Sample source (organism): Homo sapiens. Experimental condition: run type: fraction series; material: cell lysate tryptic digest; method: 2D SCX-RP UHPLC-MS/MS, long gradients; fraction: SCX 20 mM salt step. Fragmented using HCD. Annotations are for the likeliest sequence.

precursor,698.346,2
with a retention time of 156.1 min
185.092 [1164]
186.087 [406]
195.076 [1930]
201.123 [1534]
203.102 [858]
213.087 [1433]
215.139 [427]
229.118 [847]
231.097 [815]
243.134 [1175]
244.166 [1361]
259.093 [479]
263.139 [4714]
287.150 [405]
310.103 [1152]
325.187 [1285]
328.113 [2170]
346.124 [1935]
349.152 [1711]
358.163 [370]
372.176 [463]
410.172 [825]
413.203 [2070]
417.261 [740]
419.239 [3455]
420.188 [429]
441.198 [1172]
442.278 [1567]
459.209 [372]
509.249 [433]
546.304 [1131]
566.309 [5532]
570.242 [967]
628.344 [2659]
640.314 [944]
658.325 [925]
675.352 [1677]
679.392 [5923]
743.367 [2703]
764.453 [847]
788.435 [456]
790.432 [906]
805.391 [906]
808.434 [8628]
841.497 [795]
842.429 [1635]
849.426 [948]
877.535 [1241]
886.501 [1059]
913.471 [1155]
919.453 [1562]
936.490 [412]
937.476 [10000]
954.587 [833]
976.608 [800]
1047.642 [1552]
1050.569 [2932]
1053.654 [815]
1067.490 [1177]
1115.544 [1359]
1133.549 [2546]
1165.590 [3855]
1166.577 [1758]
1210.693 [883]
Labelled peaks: y7 at 937.476; y6 at 808.434; y5 at 679.392; y4 at 566.309; y2 at 263.139; y9 at 1165.590; y3 at 419.239; y8 at 1050.569; b9 at 1133.549; b3-18 at 328.113; b3 at 346.124; int(DL-28) at 201.123; b2-18 at 213.087; b9-18 at 1115.544; int(LQ[Deamidated]) at 243.134; b4-18 at 441.198; int(ELFR) at 546.304; b5-18 at 570.242; y6-18 at 790.432; a2 at 203.102; int(DL) at 229.118; b2 at 231.097; int(LFR) at 417.261; int(Q[Deamidated]E) at 259.093; int(LQ[Deamidated]E) at 372.176; int(LQ[Deamidated]-28) at 215.139; b4 at 459.209; int(DLQ[Deamidated]) at 358.163
Sequence: ETDLQ[Deamidated]ELFRPF
Probability: 99%
Modified residues: deamidation on Q5 | Formula: C64H94N14O21 | Intensity explained: 61% | Order taken from the database: E1-T2, P10-F11